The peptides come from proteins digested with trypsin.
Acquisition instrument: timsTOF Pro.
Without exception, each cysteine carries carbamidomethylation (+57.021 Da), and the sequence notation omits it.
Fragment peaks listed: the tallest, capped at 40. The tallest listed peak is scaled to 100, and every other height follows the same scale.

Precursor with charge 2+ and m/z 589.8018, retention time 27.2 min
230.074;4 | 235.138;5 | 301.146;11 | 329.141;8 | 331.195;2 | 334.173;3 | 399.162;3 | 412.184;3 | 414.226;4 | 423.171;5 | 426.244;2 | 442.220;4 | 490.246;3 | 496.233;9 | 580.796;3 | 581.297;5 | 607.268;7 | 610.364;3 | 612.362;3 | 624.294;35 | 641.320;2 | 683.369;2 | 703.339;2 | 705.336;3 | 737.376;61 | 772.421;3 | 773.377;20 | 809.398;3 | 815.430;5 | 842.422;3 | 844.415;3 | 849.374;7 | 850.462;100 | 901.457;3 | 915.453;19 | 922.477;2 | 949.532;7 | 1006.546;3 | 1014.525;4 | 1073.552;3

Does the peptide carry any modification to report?
No reportable modification.

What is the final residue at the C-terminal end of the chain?
Lysine, written K.

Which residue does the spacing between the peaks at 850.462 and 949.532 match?
The difference is 99.070, which corresponds to valine (V), residue mass 99.068.

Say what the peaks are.
496.23 (y4) | 624.29 (y5 +Q) | 737.38 (y6 +L) | 850.46 (y7 +L) | 949.53 (y8 +V) | 1006.55 (y9 +G) | 230.07 (b3 +DGG) | 329.14 (b4 +V) | 442.22 (b5 +L) | 683.37 (b7 +LQ) | 607.27 (y5-NH3) | 301.15 (a4) | 580.80 (prec-H2O 2+) | 581.30 (prec-NH3 2+)

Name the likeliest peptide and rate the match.
DGGVLLQAYDK
How sure: very high, 99%
Looks chimeric with: YVAAPWDVEK, charge 2, m/z 589.29; its peaks: 334.17 (b3) | 490.25 (y4) | 773.38 (y6) | 844.42 (y7) | 915.45 (y8)